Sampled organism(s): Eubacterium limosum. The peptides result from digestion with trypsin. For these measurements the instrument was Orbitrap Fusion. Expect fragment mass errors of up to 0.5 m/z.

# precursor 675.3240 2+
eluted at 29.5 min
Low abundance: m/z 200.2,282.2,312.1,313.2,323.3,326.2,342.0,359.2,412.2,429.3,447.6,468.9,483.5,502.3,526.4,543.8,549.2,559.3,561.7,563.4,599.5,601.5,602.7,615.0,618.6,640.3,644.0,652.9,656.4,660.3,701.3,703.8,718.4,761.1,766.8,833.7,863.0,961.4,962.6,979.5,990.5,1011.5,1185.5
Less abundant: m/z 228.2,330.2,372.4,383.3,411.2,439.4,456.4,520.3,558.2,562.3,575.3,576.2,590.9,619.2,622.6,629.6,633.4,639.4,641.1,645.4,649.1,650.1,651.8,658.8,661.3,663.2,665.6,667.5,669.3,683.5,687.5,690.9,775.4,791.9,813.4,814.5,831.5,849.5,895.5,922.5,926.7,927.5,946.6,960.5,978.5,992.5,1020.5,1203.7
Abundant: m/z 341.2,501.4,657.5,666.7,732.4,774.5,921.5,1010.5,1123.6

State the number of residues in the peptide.
Peptide length = 11 residues.

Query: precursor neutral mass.
M = (m/z − 1.00728) × 2 = 1348.633 Da.

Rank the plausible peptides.
EAEVFSWEPQK
P(correct): 99%

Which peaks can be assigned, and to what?
921.5: y7
666.7: prec-H2O^2
501.4: y4
774.5: y6
922.5: y7 iso1
372.4: y3
687.5: y5
411.2: b4-H2O
978.5: b8
775.4: y6 iso1
1203.7: b10 or y10-NH3
330.2: b3
645.4: b6-H2O
831.5: b7-H2O
960.5: b8-H2O
849.5: b7
979.5: b8 iso1
961.4: b8-H2O iso1
412.2: b4-H2O iso1
1185.5: b10-H2O
502.3: y4 iso1
429.3: b4

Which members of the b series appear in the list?
b3, b4, b7 and b8.

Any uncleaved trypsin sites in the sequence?
None were missed.

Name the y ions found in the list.
y3, y4, y5, y6 and y7.

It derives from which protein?
HTH gntR-type domain-containing protein (B2M23_18905, A0AAC9QXD8), residues 232 to 242; number of other genes with the same peptide: 1.